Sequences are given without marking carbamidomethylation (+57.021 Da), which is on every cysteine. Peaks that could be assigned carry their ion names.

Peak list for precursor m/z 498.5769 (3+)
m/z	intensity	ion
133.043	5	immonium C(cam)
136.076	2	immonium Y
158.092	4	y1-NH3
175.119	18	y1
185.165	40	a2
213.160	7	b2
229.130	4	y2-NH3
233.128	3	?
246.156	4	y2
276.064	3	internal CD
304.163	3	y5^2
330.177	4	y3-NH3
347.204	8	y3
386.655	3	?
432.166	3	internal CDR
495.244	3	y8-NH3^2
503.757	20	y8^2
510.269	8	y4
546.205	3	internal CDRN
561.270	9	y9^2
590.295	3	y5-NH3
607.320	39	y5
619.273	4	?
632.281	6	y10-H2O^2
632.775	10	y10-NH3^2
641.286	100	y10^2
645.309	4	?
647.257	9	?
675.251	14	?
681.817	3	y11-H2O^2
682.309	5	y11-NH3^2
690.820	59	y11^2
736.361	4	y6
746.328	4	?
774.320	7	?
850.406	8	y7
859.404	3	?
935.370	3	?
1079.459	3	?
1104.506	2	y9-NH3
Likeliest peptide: IVCDRNEPYTAR [high]
Modifications: only the fixed ones | Molecular formula: C62H100N20O21S | Theoretical neutral mass: 1492.7093 Da | Precursor neutral mass: 1492.709 Da | Residues the ladder does not order: none

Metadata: Sample details: run type: standard. Peptides were fragmented with HCD. These are synthetic peptides, not a digest.